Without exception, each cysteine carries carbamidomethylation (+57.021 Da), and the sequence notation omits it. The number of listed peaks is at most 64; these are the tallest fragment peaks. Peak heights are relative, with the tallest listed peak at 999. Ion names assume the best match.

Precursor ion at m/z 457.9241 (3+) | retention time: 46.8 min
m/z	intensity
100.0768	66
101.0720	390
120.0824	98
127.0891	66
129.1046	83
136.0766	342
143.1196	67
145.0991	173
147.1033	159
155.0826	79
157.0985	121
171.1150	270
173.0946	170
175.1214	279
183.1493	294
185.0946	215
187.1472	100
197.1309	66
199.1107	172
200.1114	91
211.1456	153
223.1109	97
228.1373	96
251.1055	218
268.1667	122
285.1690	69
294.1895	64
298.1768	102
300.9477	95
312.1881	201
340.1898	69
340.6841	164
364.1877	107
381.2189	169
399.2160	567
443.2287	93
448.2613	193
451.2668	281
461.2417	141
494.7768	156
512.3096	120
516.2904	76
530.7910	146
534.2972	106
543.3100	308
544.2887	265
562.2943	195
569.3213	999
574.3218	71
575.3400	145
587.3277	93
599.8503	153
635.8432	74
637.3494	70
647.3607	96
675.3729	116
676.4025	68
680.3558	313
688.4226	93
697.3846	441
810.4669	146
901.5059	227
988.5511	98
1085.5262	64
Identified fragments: 175.12 y1 +R; 399.22 y3 +SH; 200.11 y3 2+; 512.31 y4 +L; 569.32 y5 +G; 285.17 y5 2+; 697.38 y6 +Q; 810.47 y7 +I; 530.79 y9 2+ +SY; 587.33 y10 2+ +L; 635.84 y11 2+ +P; 199.11 b2 +TP; 312.19 b3 +L; 562.29 b5 +SY; 675.37 b6 +I; 680.36 y6-NH3; 340.19 y6-H2O 2+; 340.68 y6-NH3 2+; 294.19 b3-H2O; 381.22 b4-H2O; 544.29 b5-H2O; 171.12 a2; 534.30 a5; 183.15 internal PL-CO; 211.15 internal PL; 223.11 internal SY-CO; 251.11 internal SY; 298.18 internal PLS; 364.19 internal LSY; 461.24 internal PLSY; 101.07 imm(Q); 136.08 imm(Y)
Sequence: TPLSYIQGLSHR, probability 99%
Elemental formula: C61H98N18O18
Calculated mass: 1370.7306 Da
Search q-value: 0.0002
Protein match: Calcium load-activated calcium channel (TMCO1, Q9UM00)
Organism: Homo sapiens
Specificity: one end was not made by the enzyme

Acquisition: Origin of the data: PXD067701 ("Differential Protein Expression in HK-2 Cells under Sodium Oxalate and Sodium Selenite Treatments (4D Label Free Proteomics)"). Taxon: Homo sapiens. Experimental condition: strain: HK-2; material: cells. Peptides were generated by digestion with trypsin. How were the spectra acquired? On Q Exactive, using HCD.